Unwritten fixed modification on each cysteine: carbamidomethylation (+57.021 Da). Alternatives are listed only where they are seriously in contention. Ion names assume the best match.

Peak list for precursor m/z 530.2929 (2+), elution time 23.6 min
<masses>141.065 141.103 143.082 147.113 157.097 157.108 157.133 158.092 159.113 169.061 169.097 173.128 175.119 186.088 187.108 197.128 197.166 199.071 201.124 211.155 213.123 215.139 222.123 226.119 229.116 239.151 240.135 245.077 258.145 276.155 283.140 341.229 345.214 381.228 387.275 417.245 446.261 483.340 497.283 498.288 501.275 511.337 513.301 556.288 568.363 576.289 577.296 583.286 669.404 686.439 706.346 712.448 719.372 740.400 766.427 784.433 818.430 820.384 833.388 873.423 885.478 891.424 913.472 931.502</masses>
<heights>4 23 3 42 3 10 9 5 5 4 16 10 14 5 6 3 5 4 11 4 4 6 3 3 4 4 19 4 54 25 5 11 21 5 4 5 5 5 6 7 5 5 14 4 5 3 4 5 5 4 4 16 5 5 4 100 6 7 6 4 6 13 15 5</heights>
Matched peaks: {"y1": 147.113, "a2": 157.133, "int. DE": 245.077, "y2-H2O": 258.145, "y2": 276.155, "b3": 341.229, "b4-NH3": 381.228, "a5": 483.340, "b5": 511.337, "b6": 568.363, "b7": 669.404, "b8-H2O": 766.427, "b8": 784.433, "a9": 885.478, "b9": 913.472}
Proposed sequence: AIRGIGTDEK, probability 99%
Explained intensity: 46%; Bond coverage: 6 of 9; Protein match: Annexin (ANXA3, A0A9L0RNG0); Position in protein: 30-39; Species: Equus caballus; Residues the ladder does not order: A1-R3, G4-I5

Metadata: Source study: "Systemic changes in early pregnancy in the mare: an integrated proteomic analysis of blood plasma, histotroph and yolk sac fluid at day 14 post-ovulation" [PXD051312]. Organism(s): Equus caballus. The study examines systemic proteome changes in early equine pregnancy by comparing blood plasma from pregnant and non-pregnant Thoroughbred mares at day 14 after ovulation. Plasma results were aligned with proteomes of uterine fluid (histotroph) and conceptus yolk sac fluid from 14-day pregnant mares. Digestion: trypsin. Tandem mass spectra were obtained by HCD.